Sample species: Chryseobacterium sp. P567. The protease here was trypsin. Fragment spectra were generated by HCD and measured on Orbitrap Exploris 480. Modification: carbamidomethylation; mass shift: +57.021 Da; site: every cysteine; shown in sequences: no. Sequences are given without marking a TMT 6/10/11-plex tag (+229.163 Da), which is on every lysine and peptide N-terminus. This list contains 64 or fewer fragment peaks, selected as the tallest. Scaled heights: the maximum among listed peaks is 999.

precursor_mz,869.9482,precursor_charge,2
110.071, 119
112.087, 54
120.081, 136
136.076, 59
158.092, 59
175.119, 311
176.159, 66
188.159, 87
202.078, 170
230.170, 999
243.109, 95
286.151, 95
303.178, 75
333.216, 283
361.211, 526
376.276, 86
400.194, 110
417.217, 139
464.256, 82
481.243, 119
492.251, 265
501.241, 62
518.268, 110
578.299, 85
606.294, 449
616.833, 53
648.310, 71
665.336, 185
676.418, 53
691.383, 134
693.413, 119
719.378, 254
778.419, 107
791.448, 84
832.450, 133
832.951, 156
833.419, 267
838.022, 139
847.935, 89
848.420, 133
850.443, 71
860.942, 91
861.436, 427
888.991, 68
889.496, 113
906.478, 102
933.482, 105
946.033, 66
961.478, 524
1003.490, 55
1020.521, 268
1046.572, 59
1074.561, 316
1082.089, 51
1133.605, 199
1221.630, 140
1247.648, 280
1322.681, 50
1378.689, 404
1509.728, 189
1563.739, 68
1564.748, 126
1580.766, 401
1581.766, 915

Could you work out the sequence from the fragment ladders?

The precursor appears at m/z 869.9482 with charge 2+; its neutral mass is 1737.882 Da.

From a start of water plus a proton (19.018), the y ions read from the C-terminal end:
y1 175.119: +156.101 = R
y2 303.178: +128.059 = Q
y3 417.217: +114.039 = N
y4 518.268: +101.051 = T
y5 665.336: +147.068 = F
y6 778.419: +113.083 = L/I
y7 906.478: +128.059 = Q
y8 1020.521: +114.043 = N
y9 1133.605: +113.084 = L/I
y10 1247.648: +114.043 = N
y11 1378.689: +131.041 = M
Delta (MH+ - last y): 360.20 = M with the terminal +229.16

Beginning at a proton (1.007), read the b ions from the N-terminus:
b1 361.211: +360.204 = M with the terminal +229.16
b2 492.251: +131.040 = M
b3 606.294: +114.043 = N
b4 719.378: +113.084 = L/I
b5 833.419: +114.041 = N
b6 961.478: +128.059 = Q
b7 1074.561: +113.083 = L/I
b8 1221.630: +147.069 = F
b9 1322.681: +101.051 = T
Spacing between the final b ion and MH+ minus water: 398.20 = a gap that this step does not resolve

The sequence assigned to this spectrum is MMNLNQIFTNQR, and its computed mass is 1737.886 Da. The masses do not tell L from I, so that choice is not read from the ladders.

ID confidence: 99%
Peak labels: 112.09 Imm-R-NH3, 120.08 Imm-F, 158.09 y(1)-NH3, 175.12 y(1), 230.17 whole tag, 243.11 internal NQ, 286.15 y(2)-NH3, 303.18 y(2), 333.22 a(1), 361.21 b(1), 400.19 y(3)-NH3, 417.22 y(3), 464.26 a(2), 492.25 b(2), 501.24 y(4)-NH3, 518.27 y(4), 578.30 a(3), 606.29 b(3), 648.31 y(5)-NH3, 665.34 y(5), 691.38 a(4), 719.38 b(4), 778.42 y(6), 833.42 b(5), 860.94 prec-H2O²⁺, 861.44 prec-NH3²⁺, 906.48 y(7), 933.48 a(6), 961.48 b(6), 1003.49 y(8)-NH3, 1020.52 y(8), 1046.57 a(7), 1074.56 b(7), 1133.61 y(9), 1221.63 b(8), 1247.65 y(10), 1322.68 b(9), 1378.69 y(11)